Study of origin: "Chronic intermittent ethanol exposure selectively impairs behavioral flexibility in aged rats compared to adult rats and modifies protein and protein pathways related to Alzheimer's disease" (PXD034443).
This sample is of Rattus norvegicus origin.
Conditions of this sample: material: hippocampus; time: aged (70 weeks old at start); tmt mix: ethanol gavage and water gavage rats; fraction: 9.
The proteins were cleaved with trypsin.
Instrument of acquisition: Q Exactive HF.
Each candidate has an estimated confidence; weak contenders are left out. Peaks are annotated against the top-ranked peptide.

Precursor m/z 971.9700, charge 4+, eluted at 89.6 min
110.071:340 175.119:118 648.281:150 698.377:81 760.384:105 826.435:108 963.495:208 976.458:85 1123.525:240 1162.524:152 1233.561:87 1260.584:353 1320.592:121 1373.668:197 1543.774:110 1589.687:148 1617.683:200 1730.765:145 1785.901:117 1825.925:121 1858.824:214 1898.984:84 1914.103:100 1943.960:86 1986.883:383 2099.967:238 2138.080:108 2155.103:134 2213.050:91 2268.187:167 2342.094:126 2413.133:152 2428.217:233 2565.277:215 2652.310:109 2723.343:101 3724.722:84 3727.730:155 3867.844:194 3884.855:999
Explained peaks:
  175.12 y1 +R
  698.38 y6
  826.44 y7 +Q
  963.50 y8 +H
  1123.53 y9 +C(+57.02)
  1260.58 y10 +H
  1373.67 y11 +L
  1543.77 y13 +AV
  1785.90 y15 +LE
  1898.98 y16 +I
  2155.10 y18 +QQ
  2268.19 y19 +I
  2428.22 y20 +C(+57.02)
  2565.28 y21 +H
  2652.31 y22 +S
  2723.34 y23 +A
  760.38 b3 +(+304.21)-EYY
  976.46 b5 +SE
  1162.52 b7 +AD
  1233.56 b8 +A
  1320.59 b9 +S
  1617.68 b11 +HC(+57.02)
  1730.77 b12 +I
  1858.82 b13 +Q
  1986.88 b14 +Q
  2099.97 b15 +I
  2213.05 b16 +L
  2342.09 b17 +E
  2413.13 b18 +A
  2138.08 y18-NH3
  1589.69 a11
  3884.86 parent
  110.07 immonium H
Match: (+304.21)-EYYSEADASHC(+57.02)IQQILEAVLHC(+57.02)HQMGVVHR
Est. probability: 0.99
Modifications: a TMTpro tag on the N-terminus, carbamidomethylation on C11 and carbamidomethylation on C22 | Molecular formula: C161[13C]7H259N47[15N]2O51S3 | Mass error: -0.2 ppm | Bonds covered: 21 of 29 | Stretches of unproven order: E1-Y3, S4-E5, A6-D7, M25-H29